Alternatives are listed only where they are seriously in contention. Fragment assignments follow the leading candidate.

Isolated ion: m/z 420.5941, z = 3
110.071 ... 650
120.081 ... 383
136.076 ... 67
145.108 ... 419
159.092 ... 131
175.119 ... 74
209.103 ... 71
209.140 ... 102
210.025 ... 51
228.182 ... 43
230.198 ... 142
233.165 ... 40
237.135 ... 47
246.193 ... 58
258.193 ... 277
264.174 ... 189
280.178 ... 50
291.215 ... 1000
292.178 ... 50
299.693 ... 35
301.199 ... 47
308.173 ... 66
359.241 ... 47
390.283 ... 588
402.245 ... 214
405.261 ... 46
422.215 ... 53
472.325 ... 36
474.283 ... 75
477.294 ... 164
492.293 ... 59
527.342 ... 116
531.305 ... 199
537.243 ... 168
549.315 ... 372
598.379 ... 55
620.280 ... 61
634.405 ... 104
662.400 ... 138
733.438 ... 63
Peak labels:
* 291.22 = y1
* 390.28 = y2
* 527.34 = y3
* 264.17 = y3++
* 598.38 = y4
* 299.69 = y4++
* 258.19 = b1
* 405.26 = b2
* 492.29 = b3
* 549.32 = b4
* 662.40 = b5
* 733.44 = b6
* 474.28 = b3-H2O
* 531.31 = b4-H2O
* 230.20 = a1
* 634.41 = a5
* 209.10 = int. AH
* 209.14 = int. HV-CO
* 237.14 = int. HV
* 308.17 = int. AHV
* 110.07 = imm. H
* 120.08 = imm. F
* 145.11 = tag ion
Likeliest peptide: [iTRAQ4plex]-LFSGLAHVK[iTRAQ4plex]
Confidence in the match: very high
Other candidates: -
Modified residues: an iTRAQ 4-plex tag on the N-terminus and an iTRAQ 4-plex tag on K9; Theoretical neutral mass: 1258.7641 Da; Mass error: -2.9 ppm; Explained intensity: 79%; Bond coverage: 8 of 8; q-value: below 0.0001; Observed mass: 1258.760 Da; Stretches of unproven order: none

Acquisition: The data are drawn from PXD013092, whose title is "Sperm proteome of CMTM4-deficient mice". The origin of the sample is Mus musculus. Experimental condition: material: sperm; itraq mix: Cmtm4 knockout and wild type. The protease used was trypsin. The data come from Q Exactive.